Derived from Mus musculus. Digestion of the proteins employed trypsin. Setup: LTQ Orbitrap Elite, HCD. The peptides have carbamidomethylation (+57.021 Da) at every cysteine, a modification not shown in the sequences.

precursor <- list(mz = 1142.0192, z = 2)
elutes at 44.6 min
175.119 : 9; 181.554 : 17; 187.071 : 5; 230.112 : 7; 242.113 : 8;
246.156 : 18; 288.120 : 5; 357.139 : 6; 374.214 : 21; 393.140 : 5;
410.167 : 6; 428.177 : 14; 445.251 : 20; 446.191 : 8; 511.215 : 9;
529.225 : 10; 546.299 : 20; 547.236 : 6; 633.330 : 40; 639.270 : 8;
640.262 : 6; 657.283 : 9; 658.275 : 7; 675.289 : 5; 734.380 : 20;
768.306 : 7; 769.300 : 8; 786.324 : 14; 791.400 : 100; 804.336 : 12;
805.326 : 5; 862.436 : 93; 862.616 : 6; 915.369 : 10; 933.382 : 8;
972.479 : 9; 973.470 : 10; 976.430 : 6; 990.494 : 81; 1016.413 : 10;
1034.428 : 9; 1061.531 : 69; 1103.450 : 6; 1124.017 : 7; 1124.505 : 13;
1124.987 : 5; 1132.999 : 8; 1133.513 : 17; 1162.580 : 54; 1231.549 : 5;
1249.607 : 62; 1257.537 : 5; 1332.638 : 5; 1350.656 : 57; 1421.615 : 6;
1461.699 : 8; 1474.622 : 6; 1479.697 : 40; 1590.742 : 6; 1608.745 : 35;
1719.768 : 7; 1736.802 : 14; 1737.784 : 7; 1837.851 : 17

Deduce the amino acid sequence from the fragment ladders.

Neutral precursor mass: 2282.024 Da, from m/z 1142.0192 at charge 2+.

y ladder, starting at 19.018 for water plus a proton, read from the C-terminus:
y1 175.119: +156.101 = R
y2 246.156: +71.037 = A
y3 374.214: +128.058 = Q
y4 445.251: +71.037 = A
y5 546.299: +101.048 = T
y6 633.330: +87.031 = S
y7 734.380: +101.050 = T
y8 791.400: +57.020 = G
y9 862.436: +71.036 = A
y10 990.494: +128.058 = Q
y11 1061.531: +71.037 = A
y12 1162.580: +101.049 = T
y13 1249.607: +87.027 = S
y14 1350.656: +101.049 = T
y15 1479.697: +129.041 = E
y16 1608.745: +129.048 = E
y17 1736.802: +128.057 = Q
y18 1837.851: +101.049 = T
How far from the last y ion to MH+? 445.18 = residues not identified by this step

We read the b series from the N-terminus, starting from a proton (1.007):
b 187.071: +186.064 = possibly W, or A + D, or E + G (order not shown)
b 288.120: +101.049 = T
b 446.191: +158.071 = possibly A + S, or G + T (order not shown)
b 547.236: +101.045 = T
b 675.289: +128.053 = Q
b 804.336: +129.047 = E
b 933.382: +129.046 = E
b 1034.428: +101.046 = T

The steps fix <186.064>T<158.071>TQEETSTAQAGTSTAQAR, where a mass stands for residues that they leave open.

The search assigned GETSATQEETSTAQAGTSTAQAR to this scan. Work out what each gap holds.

- GE: calculated 186.064, observed 186.064
- SA: calculated 158.069, observed 158.071
Calculated mass 2282.026 Da; observed 2282.024 Da.

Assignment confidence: high
Assignments: 175.119 [y1] | 187.071 [b2] | 230.112 [int(TQ)] | 246.156 [y2] | 288.120 [b3] | 357.139 [b4-H2O] | 374.214 [y3] | 428.177 [b5-H2O] | 445.251 [y4] | 446.191 [b5] | 529.225 [b6-H2O] | 546.299 [y5] | 547.236 [b6] | 633.330 [y6] | 657.283 [b7-H2O] | 675.289 [b7] | 734.380 [y7] | 786.324 [b8-H2O] | 791.400 [y8] | 804.336 [b8] | 862.436 [y9] | 915.369 [b9-H2O] | 933.382 [b9] | 972.479 [y10-H2O] | 973.470 [y10-NH3] | 990.494 [y10] | 1016.413 [b10-H2O] | 1034.428 [b10] | 1061.531 [y11] | 1103.450 [b11-H2O] | 1133.513 [precursor-NH3++] | 1162.580 [y12] | 1249.607 [y13] | 1332.638 [y14-H2O] | 1350.656 [y14] | 1461.699 [y15-H2O] | 1474.622 [b15-H2O] | 1479.697 [y15] | 1590.742 [y16-H2O] | 1608.745 [y16] | 1719.768 [y17-NH3] | 1736.802 [y17] | 1837.851 [y18]